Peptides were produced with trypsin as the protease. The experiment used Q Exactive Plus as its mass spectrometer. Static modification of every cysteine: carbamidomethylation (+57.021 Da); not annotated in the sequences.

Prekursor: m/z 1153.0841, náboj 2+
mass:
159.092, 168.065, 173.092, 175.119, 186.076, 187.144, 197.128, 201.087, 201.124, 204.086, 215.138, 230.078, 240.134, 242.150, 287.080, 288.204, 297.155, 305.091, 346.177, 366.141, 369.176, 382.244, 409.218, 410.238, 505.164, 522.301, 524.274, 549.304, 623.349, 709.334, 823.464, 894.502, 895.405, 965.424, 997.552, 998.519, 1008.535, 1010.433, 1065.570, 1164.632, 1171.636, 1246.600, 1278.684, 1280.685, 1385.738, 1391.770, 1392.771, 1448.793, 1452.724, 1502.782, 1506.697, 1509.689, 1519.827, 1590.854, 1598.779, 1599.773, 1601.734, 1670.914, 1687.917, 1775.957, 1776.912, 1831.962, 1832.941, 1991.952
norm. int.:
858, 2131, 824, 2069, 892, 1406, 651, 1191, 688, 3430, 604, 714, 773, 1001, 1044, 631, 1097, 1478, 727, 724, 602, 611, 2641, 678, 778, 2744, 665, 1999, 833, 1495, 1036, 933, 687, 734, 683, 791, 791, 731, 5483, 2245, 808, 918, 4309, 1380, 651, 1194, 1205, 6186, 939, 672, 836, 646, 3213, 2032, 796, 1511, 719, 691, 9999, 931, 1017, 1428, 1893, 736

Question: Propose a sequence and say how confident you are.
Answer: EAICGSPAAGLNVGNATTVIFSR
Est. probability: 0.99

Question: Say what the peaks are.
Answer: y17 (1687.917), y14 (1448.793), y10 (1065.570), y12 (1278.684), y15 (1519.827), y4 (522.301), y3 (409.218), y11 (1164.632), y1 (175.119), y16 (1590.854), CGS internal (305.091), y19 (1831.962), y13 iso1 (1392.771), y13 (1391.770), b2 (201.087), PAAG internal (297.155), CGS-H2O internal (287.080), y7 (823.464), AGL internal (242.150), y8 (894.502), a2 (173.092), y9 (1008.535), PAA internal (240.134), TV internal (201.124), PAAGL internal (410.238), y15-NH3 (1502.782)

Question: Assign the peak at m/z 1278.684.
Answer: The peak at m/z 1278.684 is assigned to y12, which represents the last 12 residues (NVGNATTVIFSR), charge 1+.

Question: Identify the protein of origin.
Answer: Cilia and flagella associated protein 52 (CFAP52, A0AC11C9A8), residues 150 to 172; number of other genes with the same peptide: 1.

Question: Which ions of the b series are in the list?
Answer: b2.